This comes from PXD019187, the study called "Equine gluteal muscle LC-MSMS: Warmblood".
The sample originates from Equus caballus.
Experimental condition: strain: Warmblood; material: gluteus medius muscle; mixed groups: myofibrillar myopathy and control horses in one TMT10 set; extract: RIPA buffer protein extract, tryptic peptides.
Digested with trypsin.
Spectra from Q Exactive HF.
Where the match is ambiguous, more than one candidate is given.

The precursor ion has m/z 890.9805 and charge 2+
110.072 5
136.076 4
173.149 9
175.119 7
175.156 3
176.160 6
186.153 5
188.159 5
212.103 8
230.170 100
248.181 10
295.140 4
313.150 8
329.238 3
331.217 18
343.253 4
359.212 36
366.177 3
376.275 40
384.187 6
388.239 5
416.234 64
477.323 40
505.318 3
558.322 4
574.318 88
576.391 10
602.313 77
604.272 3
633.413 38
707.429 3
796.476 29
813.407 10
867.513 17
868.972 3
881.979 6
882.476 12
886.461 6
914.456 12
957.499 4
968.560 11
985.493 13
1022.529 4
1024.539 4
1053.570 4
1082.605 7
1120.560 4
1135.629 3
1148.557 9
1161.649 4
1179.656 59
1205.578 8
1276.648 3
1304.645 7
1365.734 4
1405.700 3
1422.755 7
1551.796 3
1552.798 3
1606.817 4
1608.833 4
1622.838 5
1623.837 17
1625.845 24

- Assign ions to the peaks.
  - y1, 376.275
- y2, 477.323
- y3, 576.391
- y4, 633.413
- y5, 796.476
- y6, 867.513
- y7, 968.560
- y8, 1082.605
- y9, 1179.656
- y10, 1365.734
- y11, 1422.755
- b1, 359.212
- b2, 416.234
- b3, 602.313
- b5, 813.407
- b6, 914.456
- b7, 985.493
- b8, 1148.557
- b9, 1205.578
- b10, 1304.645
- b11, 1405.700
- y9-H2O, 1161.649
- a1, 331.217
- a2, 388.239
- a3, 574.318
- a6, 886.461
- a7, 957.499
- a8, 1120.560
- a10, 1276.648
- parent-H2O(2+), 881.979
- parent-NH3(2+), 882.476
- int(PN), 212.103
- int(PNT-H2O), 295.140
- int(PNT), 313.150
- int(PNTA), 384.187
- int(PNTAYG), 604.272
- Imm-Y, 136.076
- intact tag, 230.170

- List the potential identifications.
  [+229.1629]-EGWPNTAYGVTK[+229.1629] (confident, 99%)

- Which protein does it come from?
  Carbonyl reductase (NADPH) (LOC100061787, A0A3Q2IFZ6), residues 187 to 198.

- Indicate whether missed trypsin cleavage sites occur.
  None present.

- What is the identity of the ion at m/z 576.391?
  The peak at m/z 576.391 is assigned to y3, which represents the last 3 residues (VTK), charge 1+.